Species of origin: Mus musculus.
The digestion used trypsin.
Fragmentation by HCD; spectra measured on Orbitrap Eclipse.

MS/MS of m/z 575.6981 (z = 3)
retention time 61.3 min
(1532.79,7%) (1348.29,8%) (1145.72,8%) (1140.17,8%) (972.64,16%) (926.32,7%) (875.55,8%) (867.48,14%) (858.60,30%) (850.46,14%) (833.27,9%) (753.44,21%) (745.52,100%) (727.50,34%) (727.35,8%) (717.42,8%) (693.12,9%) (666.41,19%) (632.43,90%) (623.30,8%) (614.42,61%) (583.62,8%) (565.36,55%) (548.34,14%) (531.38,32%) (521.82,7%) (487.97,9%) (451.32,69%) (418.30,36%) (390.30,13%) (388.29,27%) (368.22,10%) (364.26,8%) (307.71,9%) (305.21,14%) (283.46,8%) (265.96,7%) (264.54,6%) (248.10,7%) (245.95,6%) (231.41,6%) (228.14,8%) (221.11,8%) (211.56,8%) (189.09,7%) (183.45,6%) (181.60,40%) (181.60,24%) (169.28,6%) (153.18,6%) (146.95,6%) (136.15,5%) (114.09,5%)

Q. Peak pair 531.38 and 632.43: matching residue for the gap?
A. It works out to 101.05, which fits threonine (T) (residue mass 101.05).

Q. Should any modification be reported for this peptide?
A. Yes, it is modified: a TMTpro tag on the N-terminus and a TMTpro tag on K10.

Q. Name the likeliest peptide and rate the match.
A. [+304.2071]-ILTLLNSTNK[+304.2071]
Estimated confidence: confident

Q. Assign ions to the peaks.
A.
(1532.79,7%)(unassigned) (1348.29,8%)(unassigned) (1145.72,8%)(unassigned) (1140.17,8%)(unassigned) (972.64,16%)(b6) (926.32,7%)(unassigned) (875.55,8%)(unassigned) (867.48,14%)(y5) (858.60,30%)(b5) (850.46,14%)(y5-NH3) (833.27,9%)(unassigned) (753.44,21%)(y4) (745.52,100%)(b4) (727.50,34%)(b4-H2O) (727.35,8%)(unassigned) (717.42,8%)(unassigned) (693.12,9%)(unassigned) (666.41,19%)(y3) (632.43,90%)(b3) (623.30,8%)(unassigned) (614.42,61%)(b3-H2O) (583.62,8%)(unassigned) (565.36,55%)(y2) (548.34,14%)(y2-NH3) (531.38,32%)(b2) (521.82,7%)(unassigned) (487.97,9%)(unassigned) (451.32,69%)(y1) (418.30,36%)(b1) (390.30,13%)(a1) (388.29,27%)(unassigned) (368.22,10%)(y4-H2O++) (364.26,8%)(unassigned) (307.71,9%)(unassigned) (305.21,14%)(intact tag) (283.46,8%)(unassigned) (265.96,7%)(unassigned) (264.54,6%)(unassigned) (248.10,7%)(unassigned) (245.95,6%)(unassigned) (231.41,6%)(unassigned) (228.14,8%)(int. LN) (221.11,8%)(unassigned) (211.56,8%)(unassigned) (189.09,7%)(int. ST) (183.45,6%)(unassigned) (181.60,40%)(unassigned) (181.60,24%)(unassigned) (169.28,6%)(unassigned) (153.18,6%)(unassigned) (146.95,6%)(unassigned) (136.15,5%)(unassigned) (114.09,5%)(unassigned)